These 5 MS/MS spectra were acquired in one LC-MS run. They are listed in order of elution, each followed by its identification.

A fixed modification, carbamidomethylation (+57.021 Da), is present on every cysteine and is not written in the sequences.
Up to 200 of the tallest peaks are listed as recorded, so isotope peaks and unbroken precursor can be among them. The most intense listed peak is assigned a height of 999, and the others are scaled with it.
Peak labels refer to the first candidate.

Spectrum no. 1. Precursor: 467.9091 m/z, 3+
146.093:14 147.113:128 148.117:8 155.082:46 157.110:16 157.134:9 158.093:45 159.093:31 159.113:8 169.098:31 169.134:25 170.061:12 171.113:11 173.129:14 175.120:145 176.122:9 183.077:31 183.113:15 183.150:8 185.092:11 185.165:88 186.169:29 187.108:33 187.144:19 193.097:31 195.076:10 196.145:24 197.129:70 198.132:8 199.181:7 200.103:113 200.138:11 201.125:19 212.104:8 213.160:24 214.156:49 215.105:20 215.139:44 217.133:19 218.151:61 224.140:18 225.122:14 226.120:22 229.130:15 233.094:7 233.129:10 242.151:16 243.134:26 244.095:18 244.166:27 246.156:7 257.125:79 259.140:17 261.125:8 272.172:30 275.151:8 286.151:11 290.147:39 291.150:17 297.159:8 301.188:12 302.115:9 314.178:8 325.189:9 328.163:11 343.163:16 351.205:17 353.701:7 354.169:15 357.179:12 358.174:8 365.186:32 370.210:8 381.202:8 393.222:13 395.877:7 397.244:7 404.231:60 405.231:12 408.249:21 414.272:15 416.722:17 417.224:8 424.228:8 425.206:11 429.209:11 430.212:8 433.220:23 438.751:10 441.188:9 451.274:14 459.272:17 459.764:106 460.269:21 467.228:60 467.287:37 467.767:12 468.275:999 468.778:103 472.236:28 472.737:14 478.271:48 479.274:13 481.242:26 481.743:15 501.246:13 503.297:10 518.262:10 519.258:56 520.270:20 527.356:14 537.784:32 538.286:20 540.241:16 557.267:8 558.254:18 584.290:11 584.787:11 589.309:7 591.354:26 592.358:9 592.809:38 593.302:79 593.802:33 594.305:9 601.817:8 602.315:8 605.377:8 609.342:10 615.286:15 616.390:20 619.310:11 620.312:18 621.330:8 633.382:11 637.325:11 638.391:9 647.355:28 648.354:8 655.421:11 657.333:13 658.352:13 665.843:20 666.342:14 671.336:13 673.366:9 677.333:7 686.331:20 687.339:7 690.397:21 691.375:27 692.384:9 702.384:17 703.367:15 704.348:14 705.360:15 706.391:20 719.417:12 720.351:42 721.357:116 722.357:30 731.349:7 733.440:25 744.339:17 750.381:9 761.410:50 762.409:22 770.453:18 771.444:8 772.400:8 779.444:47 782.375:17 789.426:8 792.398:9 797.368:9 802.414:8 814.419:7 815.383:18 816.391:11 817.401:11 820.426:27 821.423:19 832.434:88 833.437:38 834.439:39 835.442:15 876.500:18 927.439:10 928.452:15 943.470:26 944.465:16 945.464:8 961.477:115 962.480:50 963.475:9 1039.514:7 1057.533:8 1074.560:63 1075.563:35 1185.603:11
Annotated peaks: 147.113 is y1 +K; 218.151 is y2 +A; 404.231 is y3 +W; 519.258 is y4 +D; 647.355 is y5 +K; 381.202 is y6²⁺ +N; 832.434 is y7 +A; 416.722 is y7²⁺; 961.477 is y8 +E; 481.242 is y8²⁺; 1074.560 is y9 +I; 537.784 is y9²⁺; 601.817 is y10²⁺ +Q; 665.843 is y12²⁺ +GA; 200.103 is b3 +AGA; 328.163 is b4 +Q; 201.125 is y2-NH3; 501.246 is y4-H2O; 814.419 is y7-H2O; 943.470 is y8-H2O; 472.236 is y8-H2O²⁺; 1057.533 is y9-NH3; 1185.603 is y10-NH3; 592.809 is y10-H2O²⁺; 593.302 is y10-NH3²⁺; 657.333 is y12-NH3²⁺; 257.125 is GAQ internal; 358.174 is NKD internal; 370.210 is GAQI internal; 429.209 is ANKD internal; 430.212 is KDW internal; 159.093 is imm. W; 148.117 is y1 iso1; 405.231 is y3 iso1; 417.224 is y7²⁺ iso1; 472.737 is y8-H2O²⁺ iso1; 481.743 is y8²⁺ iso1; 538.286 is y9²⁺ iso1; 593.802 is y10-NH3²⁺ iso1; 594.305 is y10-NH3²⁺ iso2; 602.315 is y10²⁺ iso1; 648.354 is y5 iso1; 666.342 is y12²⁺ iso1; 833.437 is y7 iso1; 834.439 is y7 iso2; 835.442 is y7 iso3; 944.465 is y8-H2O iso1; 945.464 is y8-H2O iso2; 962.480 is y8 iso1; 963.475 is y8 iso2; 1075.563 is y9 iso1
Likeliest peptide: AGAQIEANKDWAK
Chance of being right: 99%
Error: +0.5 ppm
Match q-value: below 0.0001

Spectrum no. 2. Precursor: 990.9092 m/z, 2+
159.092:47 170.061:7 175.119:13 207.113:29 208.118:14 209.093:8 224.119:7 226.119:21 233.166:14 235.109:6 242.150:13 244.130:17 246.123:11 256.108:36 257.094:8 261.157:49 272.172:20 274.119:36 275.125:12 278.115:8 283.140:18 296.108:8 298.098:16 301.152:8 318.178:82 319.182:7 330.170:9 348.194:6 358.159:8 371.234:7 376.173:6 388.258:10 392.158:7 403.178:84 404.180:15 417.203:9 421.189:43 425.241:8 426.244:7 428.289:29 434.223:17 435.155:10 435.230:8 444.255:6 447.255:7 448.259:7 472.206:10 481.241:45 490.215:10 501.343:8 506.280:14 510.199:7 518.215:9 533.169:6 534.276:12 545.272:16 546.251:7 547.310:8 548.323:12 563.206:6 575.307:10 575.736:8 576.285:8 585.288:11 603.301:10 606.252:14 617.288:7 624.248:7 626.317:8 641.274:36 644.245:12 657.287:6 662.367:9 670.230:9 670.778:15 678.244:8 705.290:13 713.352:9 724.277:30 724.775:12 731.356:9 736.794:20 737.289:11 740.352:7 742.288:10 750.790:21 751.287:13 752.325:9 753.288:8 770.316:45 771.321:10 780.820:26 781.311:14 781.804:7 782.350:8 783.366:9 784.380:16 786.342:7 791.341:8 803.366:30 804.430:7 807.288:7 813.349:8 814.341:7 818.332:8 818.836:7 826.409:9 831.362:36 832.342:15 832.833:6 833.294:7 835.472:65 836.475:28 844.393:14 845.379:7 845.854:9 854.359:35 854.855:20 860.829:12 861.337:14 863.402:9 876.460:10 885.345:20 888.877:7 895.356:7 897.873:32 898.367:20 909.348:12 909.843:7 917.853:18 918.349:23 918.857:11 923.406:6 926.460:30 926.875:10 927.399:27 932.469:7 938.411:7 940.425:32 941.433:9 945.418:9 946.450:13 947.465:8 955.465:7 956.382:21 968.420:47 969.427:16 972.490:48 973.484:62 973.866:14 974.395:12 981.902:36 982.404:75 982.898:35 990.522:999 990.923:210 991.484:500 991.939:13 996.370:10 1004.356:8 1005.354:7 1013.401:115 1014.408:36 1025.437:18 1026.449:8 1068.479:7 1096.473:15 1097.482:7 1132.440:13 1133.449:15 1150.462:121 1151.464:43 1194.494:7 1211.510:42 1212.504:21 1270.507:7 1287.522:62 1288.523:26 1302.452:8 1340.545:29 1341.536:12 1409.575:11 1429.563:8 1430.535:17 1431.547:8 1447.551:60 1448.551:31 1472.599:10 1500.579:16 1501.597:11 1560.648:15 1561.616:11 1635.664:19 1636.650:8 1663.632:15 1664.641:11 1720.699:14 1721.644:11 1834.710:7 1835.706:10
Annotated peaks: 261.157 is y2 +NK; 318.178 is y3 +G; 481.241 is y4 +Y; 641.274 is y5 +C; 770.316 is y6 +E; 885.345 is y7 +D; 956.382 is y8 +A; 1013.401 is y9 +G; 1150.462 is y10 +H; 575.736 is y10²⁺; 1287.522 is y11 +H; 1447.551 is y12 +C; 724.277 is y12²⁺; 1560.648 is y13 +I; 780.820 is y13²⁺; 854.359 is y14²⁺ +F; 897.873 is y15²⁺ +S; 274.119 is b2 +WS; 421.189 is b3 +F; 534.276 is b4 +I; 831.362 is b6 +CH; 968.420 is b7 +H; 1025.437 is b8 +G; 1096.473 is b9 +A; 1211.510 is b10 +D; 606.252 is b10²⁺; 1340.545 is b11 +E; 670.778 is b11²⁺; 1500.579 is b12 +C; 750.790 is b12²⁺; 1663.632 is b13 +Y; 860.829 is b14²⁺ +G; 1834.710 is b15 +N; 917.853 is b15²⁺; 244.130 is y2-NH3; 301.152 is y3-NH3; 624.248 is y5-NH3; 753.288 is y6-NH3; 996.370 is y9-NH3; 1132.440 is y10-H2O; 1133.449 is y10-NH3; 1270.507 is y11-NH3; 1430.535 is y12-NH3; 845.854 is y14-NH3²⁺; 888.877 is y15-H2O²⁺; 256.108 is b2-H2O; 403.178 is b3-H2O; 813.349 is b6-H2O; 909.348 is b15-NH3²⁺; 246.123 is a2; 506.280 is a4; 803.366 is a6; 940.425 is a7; 1068.479 is a9; 981.902 is precursor-H2O²⁺; 982.404 is precursor-NH3²⁺; 207.113 is SF-CO internal; 235.109 is SF internal; 275.125 is HH internal; 298.098 is CH internal; 348.194 is SFI internal; 435.155 is CHH internal; 159.092 is imm. W; 319.182 is y3 iso1; 404.180 is b3-H2O iso1; 724.775 is y12²⁺ iso1; 751.287 is b12²⁺ iso1; 771.321 is y6 iso1; 854.855 is y14²⁺ iso1; 861.337 is b14²⁺ iso1; 898.367 is y15²⁺ iso1; 909.843 is b15-NH3²⁺ iso1; 918.349 is b15²⁺ iso1; 918.857 is b15²⁺ iso2; 941.433 is a7 iso1; 969.427 is b7 iso1; 982.898 is precursor-NH3²⁺ iso1; 1014.408 is y9 iso1; 1026.449 is b8 iso1; 1097.482 is b9 iso1; 1151.464 is y10 iso1; 1212.504 is b10 iso1; 1288.523 is y11 iso1; 1431.547 is y12-NH3 iso1; 1448.551 is y12 iso1; 1664.641 is b13 iso1; 1835.706 is b15 iso1
Likeliest peptide: WSFICHHGADECYGNK
Chance of being right: 99%
Error: -0.2 ppm
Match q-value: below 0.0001

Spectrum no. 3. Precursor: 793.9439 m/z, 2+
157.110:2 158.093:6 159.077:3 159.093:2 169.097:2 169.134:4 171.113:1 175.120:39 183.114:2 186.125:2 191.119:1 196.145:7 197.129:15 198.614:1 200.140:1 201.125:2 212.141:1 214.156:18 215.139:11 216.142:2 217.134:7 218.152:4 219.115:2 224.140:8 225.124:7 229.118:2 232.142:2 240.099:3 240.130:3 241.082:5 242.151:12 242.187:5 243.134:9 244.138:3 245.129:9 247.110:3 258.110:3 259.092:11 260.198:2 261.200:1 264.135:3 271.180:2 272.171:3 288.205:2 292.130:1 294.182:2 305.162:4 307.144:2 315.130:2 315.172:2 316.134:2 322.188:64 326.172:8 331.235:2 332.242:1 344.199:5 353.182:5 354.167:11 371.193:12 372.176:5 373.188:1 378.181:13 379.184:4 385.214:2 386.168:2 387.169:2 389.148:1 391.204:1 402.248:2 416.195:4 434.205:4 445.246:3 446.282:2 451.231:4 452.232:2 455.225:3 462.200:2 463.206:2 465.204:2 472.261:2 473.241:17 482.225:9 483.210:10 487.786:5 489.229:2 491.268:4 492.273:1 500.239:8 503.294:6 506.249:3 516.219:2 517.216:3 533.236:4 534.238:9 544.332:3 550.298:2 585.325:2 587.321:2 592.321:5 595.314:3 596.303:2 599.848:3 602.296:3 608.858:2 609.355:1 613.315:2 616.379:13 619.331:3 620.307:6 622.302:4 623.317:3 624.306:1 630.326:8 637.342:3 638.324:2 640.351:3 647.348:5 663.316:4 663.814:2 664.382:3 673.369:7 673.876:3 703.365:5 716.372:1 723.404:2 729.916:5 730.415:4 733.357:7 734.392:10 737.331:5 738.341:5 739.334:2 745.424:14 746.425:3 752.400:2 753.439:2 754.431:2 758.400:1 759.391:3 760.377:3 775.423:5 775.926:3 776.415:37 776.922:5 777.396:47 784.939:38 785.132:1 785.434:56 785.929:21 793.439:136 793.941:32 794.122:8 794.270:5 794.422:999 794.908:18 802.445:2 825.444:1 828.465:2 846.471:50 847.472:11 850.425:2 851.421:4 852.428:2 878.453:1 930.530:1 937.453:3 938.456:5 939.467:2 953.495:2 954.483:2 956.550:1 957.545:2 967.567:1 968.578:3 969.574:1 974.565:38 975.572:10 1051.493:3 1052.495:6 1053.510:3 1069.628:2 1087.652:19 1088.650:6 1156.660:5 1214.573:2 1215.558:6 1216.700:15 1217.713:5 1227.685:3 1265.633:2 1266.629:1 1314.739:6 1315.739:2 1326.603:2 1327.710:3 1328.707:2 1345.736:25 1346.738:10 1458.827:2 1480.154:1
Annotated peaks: 175.120 is y1 +R; 288.205 is y2 +L; 402.248 is y3 +N; 503.294 is y4 +T; 616.379 is y5 +L; 745.424 is y6 +E; 846.471 is y7 +T; 974.565 is y8 +K; 487.786 is y8²⁺; 1087.652 is y9 +L; 544.332 is y9²⁺; 1216.700 is y10 +E; 1345.736 is y11 +E; 673.369 is y11²⁺; 1458.827 is y12 +L; 729.916 is y12²⁺; 242.151 is b2 +QL; 371.193 is b3 +E; 500.239 is b4 +E; 613.315 is b5 +L; 157.110 is y1-H2O; 158.093 is y1-NH3; 271.180 is y2-NH3; 828.465 is y7-H2O; 956.550 is y8-H2O; 957.545 is y8-NH3; 1069.628 is y9-H2O; 599.848 is y10-H2O²⁺; 224.140 is b2-H2O; 225.124 is b2-NH3; 353.182 is b3-H2O; 354.167 is b3-NH3; 482.225 is b4-H2O; 483.210 is b4-NH3; 595.314 is b5-H2O; 723.404 is b6-H2O; 825.444 is b7-NH3; 953.495 is b8-H2O; 954.483 is b8-NH3; 214.156 is a2; 585.325 is a5; 784.939 is precursor-H2O²⁺; 785.434 is precursor-NH3²⁺; 793.941 is precursor²⁺; 197.129 is LT-H2O internal; 215.139 is LT internal; 241.082 is EE-H2O internal; 242.187 is LK internal; 259.092 is EE internal; 372.176 is LEE internal; 216.142 is LT internal iso1; 673.876 is y11²⁺ iso1; 730.415 is y12²⁺ iso1; 746.425 is y6 iso1; 785.929 is precursor-NH3²⁺ iso1; 847.472 is y7 iso1; 975.572 is y8 iso1; 1088.650 is y9 iso1; 1217.713 is y10 iso1; 1346.738 is y11 iso1
Likeliest peptide: QLEELKTELTNLR
Chance of being right: 99%
Error: +3.6 ppm
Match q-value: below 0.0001
Probably mixed in: LEQYNSLDMICAK (2+), giving 218.152 is y2; 243.134 is b2; 378.181 is y3; 491.268 is y4; 737.331 is y6; 850.425 is y7; 937.453 is y8; 1051.493 is y9

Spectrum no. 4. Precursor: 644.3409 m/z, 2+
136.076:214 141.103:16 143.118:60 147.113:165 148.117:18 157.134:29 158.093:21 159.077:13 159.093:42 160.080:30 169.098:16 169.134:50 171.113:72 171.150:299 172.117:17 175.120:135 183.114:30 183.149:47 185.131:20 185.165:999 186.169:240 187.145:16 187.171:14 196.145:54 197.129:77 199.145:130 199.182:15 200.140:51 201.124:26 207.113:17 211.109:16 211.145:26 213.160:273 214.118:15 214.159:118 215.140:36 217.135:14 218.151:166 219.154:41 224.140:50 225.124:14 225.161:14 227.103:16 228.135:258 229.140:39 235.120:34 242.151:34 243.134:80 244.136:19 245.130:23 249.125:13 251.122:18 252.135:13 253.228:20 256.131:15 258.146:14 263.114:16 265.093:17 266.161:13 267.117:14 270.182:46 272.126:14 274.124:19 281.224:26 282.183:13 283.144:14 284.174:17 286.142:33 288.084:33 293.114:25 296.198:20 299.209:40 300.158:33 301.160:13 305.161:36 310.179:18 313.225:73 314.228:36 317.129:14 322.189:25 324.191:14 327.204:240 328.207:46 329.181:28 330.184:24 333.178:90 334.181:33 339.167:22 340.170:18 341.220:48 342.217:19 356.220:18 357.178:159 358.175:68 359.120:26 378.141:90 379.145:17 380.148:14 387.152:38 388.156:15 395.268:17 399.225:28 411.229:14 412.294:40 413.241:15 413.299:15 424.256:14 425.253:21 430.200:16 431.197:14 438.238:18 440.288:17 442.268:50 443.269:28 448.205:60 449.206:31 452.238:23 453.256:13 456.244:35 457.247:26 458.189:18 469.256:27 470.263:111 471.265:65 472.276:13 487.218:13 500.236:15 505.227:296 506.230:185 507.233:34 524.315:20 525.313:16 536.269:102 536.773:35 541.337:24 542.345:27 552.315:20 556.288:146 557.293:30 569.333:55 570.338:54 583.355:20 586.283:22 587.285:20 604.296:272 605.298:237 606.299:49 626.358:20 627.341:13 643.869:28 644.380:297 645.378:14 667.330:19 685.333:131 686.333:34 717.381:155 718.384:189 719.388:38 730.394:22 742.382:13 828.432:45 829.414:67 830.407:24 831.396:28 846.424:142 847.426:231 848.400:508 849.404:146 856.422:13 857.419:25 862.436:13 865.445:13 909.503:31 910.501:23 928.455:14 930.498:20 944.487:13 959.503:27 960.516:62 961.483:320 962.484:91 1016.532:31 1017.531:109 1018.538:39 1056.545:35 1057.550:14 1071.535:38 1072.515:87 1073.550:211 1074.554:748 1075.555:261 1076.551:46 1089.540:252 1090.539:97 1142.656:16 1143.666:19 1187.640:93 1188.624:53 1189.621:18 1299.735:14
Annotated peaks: 175.120 is y1 +R; 322.189 is y2 +F; 469.256 is y3 +F; 556.288 is y4 +S; 685.333 is y5 +E; 848.400 is y6 +Y; 961.483 is y7 +I; 1089.540 is y8 +Q; 199.145 is b2 +VV; 327.204 is b3 +Q; 440.288 is b4 +I; 158.093 is y1-NH3; 305.161 is y2-NH3; 667.330 is y5-H2O; 1071.535 is y8-H2O; 1072.515 is y8-NH3; 536.269 is y8-H2O²⁺; 310.179 is b3-NH3; 171.150 is a2; 299.209 is a3; 412.294 is a4; 341.220 is VQI internal; 380.148 is YES internal; 136.076 is imm. Y; 328.207 is b3 iso1; 413.299 is a4 iso1; 536.773 is y8-H2O²⁺ iso1; 557.293 is y4 iso1; 686.333 is y5 iso1; 849.404 is y6 iso1; 962.484 is y7 iso1; 1090.539 is y8 iso1
Likeliest peptide: VVQIYESFFR
Chance of being right: 99%
Error: +1.0 ppm
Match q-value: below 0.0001

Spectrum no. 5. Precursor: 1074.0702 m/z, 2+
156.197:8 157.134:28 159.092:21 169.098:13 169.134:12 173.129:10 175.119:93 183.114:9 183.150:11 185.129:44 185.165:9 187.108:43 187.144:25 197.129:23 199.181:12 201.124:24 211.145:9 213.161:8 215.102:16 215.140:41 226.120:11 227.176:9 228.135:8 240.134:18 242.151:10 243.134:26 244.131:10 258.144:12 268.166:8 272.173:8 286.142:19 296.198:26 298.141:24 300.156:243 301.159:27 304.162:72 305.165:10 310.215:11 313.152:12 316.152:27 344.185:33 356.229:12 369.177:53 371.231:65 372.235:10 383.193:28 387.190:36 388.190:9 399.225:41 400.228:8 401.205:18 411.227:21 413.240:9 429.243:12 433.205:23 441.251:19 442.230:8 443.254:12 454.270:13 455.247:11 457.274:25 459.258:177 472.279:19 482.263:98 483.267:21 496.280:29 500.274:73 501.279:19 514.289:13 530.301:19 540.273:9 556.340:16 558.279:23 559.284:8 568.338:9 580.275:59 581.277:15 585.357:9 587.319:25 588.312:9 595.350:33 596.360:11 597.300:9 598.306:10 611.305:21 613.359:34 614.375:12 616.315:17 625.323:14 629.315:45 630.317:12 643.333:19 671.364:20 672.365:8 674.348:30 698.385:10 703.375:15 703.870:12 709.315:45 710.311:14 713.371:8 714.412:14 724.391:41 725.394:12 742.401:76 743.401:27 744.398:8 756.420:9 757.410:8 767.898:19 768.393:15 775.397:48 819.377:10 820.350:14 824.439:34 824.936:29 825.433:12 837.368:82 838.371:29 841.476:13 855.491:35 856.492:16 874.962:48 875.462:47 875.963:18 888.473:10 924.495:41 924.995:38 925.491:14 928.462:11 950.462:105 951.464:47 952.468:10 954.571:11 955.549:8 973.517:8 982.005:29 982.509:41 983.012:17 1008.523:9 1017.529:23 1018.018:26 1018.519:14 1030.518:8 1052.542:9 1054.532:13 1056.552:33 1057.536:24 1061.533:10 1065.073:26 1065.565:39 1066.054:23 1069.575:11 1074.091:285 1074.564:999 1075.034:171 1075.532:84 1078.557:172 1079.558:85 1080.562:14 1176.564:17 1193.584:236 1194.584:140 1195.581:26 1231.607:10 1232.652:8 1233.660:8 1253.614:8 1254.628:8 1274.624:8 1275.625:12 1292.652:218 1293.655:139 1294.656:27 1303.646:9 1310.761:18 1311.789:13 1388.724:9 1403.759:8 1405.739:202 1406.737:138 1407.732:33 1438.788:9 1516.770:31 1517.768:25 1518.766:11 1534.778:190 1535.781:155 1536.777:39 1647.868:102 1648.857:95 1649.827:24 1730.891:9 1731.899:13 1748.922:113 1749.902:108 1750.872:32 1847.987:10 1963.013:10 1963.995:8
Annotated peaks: 175.119 is y1 +R; 304.162 is y2 +E; 433.205 is y3 +E; 580.275 is y4 +F; 709.315 is y5 +E; 950.462 is y7 +LQ; 1078.557 is y8 +K; 1193.584 is y9 +D; 597.300 is y9²⁺; 1292.652 is y10 +V; 1405.739 is y11 +L; 703.375 is y11²⁺; 1534.778 is y12 +E; 767.898 is y12²⁺; 1647.868 is y13 +L; 824.439 is y13²⁺; 1748.922 is y14 +T; 874.962 is y14²⁺; 1847.987 is y15 +V; 924.495 is y15²⁺; 1963.013 is y16 +D; 982.005 is y16²⁺; 1017.529 is y17²⁺ +A; 185.129 is b2 +IA; 300.156 is b3 +D; 399.225 is b4 +V; 500.274 is b5 +T; 613.359 is b6 +L; 742.401 is b7 +E; 855.491 is b8 +L; 1069.575 is b10 +VD; 1310.761 is b12 +KL; 820.350 is y6-NH3; 1061.533 is y8-NH3; 1176.564 is y9-NH3; 1275.625 is y10-NH3; 1388.724 is y11-NH3; 1516.770 is y12-H2O; 1730.891 is y14-H2O; 1731.899 is y14-NH3; 1008.523 is y17-H2O²⁺; 482.263 is b5-H2O; 595.350 is b6-H2O; 724.391 is b7-H2O; 157.134 is a2; 371.231 is a4; 472.279 is a5; 1065.073 is precursor-H2O²⁺; 1065.565 is precursor-NH3²⁺; 173.129 is VT-CO internal; 183.114 is VT-H2O internal; 185.165 is LV-CO internal; 187.108 is DV-CO internal; 187.144 is TL-CO internal; 197.129 is TL-H2O internal; 201.124 is VT internal; 213.161 is LV internal; 215.102 is DV internal; 215.140 is TL internal; 242.151 is LQ internal; 243.134 is LE internal; 244.131 is DK internal; 286.142 is ADV internal; 298.141 is DVT-H2O internal; 316.152 is DVT internal; 344.185 is TLE internal; 387.190 is ADVT internal; 443.254 is VTLE internal; 301.159 is b3 iso1; 305.165 is y2 iso1; 372.235 is a4 iso1; 388.190 is ADVT internal iso1; 400.228 is b4 iso1; 483.267 is b5-H2O iso1; 501.279 is b5 iso1; 581.277 is y4 iso1; 725.394 is b7-H2O iso1; 743.401 is b7 iso1; 744.398 is b7 iso2; 768.393 is y12²⁺ iso1; 824.936 is y13²⁺ iso1; 825.433 is y13²⁺ iso2; 856.492 is b8 iso1; 875.462 is y14²⁺ iso1; 875.963 is y14²⁺ iso2; 924.995 is y15²⁺ iso1; 925.491 is y15²⁺ iso2; 951.464 is y7 iso1; 952.468 is y7 iso2; 982.509 is y16²⁺ iso1; 983.012 is y16²⁺ iso2; 1079.558 is y8 iso1; 1080.562 is y8 iso2; 1194.584 is y9 iso1; 1195.581 is y9 iso2; 1293.655 is y10 iso1; 1294.656 is y10 iso2; 1406.737 is y11 iso1; 1407.732 is y11 iso2; 1517.768 is y12-H2O iso1; 1518.766 is y12-H2O iso2; 1535.781 is y12 iso1; 1536.777 is y12 iso2
Likeliest peptide: IADVTLELVDKLQEFEER
Chance of being right: 99%
Error: +4.7 ppm
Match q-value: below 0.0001

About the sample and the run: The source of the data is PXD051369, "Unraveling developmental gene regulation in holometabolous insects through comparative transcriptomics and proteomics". This one is from Bombyx mori. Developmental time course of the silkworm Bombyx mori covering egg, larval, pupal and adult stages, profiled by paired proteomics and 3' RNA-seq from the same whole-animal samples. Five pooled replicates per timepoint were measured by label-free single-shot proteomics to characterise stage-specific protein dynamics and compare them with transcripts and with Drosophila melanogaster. Recorded for this sample: material: whole animal; time: pupa, day 3 post-pupation; stage: pupa. Peptides were produced with trypsin as the protease. Acquired on Orbitrap Exploris 480 with HCD.